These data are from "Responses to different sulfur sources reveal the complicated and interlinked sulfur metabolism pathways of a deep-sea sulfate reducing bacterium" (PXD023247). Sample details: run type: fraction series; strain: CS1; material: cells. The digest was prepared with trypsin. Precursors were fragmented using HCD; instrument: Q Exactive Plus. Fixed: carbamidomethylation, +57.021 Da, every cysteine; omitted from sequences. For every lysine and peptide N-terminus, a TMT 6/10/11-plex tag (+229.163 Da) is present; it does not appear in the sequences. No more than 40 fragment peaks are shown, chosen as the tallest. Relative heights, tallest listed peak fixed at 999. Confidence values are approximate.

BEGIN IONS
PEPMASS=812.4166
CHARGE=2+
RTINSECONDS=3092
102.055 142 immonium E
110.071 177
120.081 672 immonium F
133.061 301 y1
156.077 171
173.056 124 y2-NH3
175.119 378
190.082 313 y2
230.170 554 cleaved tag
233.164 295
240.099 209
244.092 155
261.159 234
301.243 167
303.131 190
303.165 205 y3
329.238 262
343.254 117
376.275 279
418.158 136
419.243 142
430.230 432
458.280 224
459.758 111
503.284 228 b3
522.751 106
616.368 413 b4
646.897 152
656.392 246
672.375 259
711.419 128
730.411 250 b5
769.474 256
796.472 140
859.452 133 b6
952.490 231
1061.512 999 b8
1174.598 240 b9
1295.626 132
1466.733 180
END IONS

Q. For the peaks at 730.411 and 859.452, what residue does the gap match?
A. The peaks are 129.041 apart, matching glutamate (E) with residue mass 129.043.

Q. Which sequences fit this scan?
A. AMALNESDIFLGN 99%